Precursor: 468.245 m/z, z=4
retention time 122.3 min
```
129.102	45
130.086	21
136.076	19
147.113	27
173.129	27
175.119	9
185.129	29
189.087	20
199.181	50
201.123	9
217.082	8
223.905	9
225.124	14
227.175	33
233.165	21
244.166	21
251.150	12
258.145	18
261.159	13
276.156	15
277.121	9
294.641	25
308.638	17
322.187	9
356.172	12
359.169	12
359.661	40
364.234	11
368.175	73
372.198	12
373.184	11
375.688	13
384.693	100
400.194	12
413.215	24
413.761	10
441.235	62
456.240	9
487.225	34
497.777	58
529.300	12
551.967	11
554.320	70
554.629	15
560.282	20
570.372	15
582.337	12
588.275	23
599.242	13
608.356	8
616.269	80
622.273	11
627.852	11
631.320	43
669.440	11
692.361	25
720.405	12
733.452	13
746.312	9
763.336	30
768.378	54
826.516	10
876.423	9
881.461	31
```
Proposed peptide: SERNEFLLLHAFHEK [high, 99%]
Modifications: none
Chemical formula: C85H128N24O24
Calculated mass: 1868.9533 Da
Bonds covered: 13 of 14
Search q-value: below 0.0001
From protein: DNA polymerase alpha catalytic subunit (PolA1, P26019)
Location: 807-821
Taxon: Drosophila melanogaster
Neutral mass: 1868.951 Da
Order not shown by the fragments: S1-E2
Assigned peaks: 129.10 is y1-18; 130.09 is y1-17; 147.11 is y1; 189.09 is a2; 199.18 is internal LL-28; 217.08 is b2; 227.18 is internal LL; 233.17 is internal FL-28; 251.15 is internal LH; 258.15 is y2-18; 261.16 is internal FL; 276.16 is y2; 277.12 is internal EF; 308.64 is b5^2; 322.19 is internal LHA; 356.17 is internal HAF; 364.23 is internal LLH; 373.18 is b3; 375.69 is y6-18^2; 384.69 is y6^2; 400.19 is internal ERN; 413.22 is y3; 441.24 is y7^2; 487.23 is b4; 497.78 is y8^2; 551.97 is y13^3; 554.32 is y9^2; 560.28 is y4; 588.28 is a5; 599.24 is b5-17; 616.27 is b5; 627.85 is y10^2; 631.32 is y5; 746.31 is b6-17; 763.34 is b6; 768.38 is y6; 876.42 is b7; 881.46 is y7

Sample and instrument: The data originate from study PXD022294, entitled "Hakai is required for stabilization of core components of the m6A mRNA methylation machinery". In terms of species, the sample is from Drosophila melanogaster. Proteins were cut into peptides with trypsin. The spectra come from Q Exactive Plus, and fragmentation was by HCD.